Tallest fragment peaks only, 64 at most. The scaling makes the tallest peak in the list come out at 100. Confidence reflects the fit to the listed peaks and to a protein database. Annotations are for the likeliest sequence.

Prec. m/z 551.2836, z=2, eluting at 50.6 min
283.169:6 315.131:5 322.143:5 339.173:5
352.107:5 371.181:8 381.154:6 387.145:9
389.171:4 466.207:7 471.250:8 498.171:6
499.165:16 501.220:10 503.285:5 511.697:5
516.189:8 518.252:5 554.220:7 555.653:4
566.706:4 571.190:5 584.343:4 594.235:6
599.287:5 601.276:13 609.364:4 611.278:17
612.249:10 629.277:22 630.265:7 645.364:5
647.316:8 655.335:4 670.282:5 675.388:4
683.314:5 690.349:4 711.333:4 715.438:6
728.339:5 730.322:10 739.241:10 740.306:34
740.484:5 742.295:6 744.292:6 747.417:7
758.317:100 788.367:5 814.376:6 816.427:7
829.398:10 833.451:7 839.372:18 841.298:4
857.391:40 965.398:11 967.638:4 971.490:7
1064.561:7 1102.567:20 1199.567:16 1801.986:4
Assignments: 715.438 = y6, 387.145 = b3, 516.189 = b4, 629.277 = b5, 758.317 = b6, 857.391 = b7, 498.171 = b4-H2O, 499.165 = b4-NH3, 611.278 = b5-H2O, 612.249 = b5-NH3, 740.306 = b6-H2O, 839.372 = b7-H2O, 601.276 = a5, 730.322 = a6, 829.398 = a7, 471.250 = int(ELEV), 501.220 = int(EEEL)
Possible identities:
* QEEELEVLL (confidence 0.99)
Calculated mass: 1100.5601 Da; Bonds covered: 5 of 8; Protein match: Unconventional myosin-IXb (MYO9B, Q13459); Protein positions: 1942-1950; Organism: Homo sapiens; Neutral mass: 1100.553 Da; Residues the ladder does not order: Q1-E3

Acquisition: Organism: Homo sapiens. Experimental condition: material: pleural effusion cells; clinical group: epithelioid malignant pleural mesothelioma; extract: HLA class I peptides (W6/32 immunoprecipitation). These are peptides measured without any protease digest. Analysis was carried out on Bruker Daltonics timsTOF series.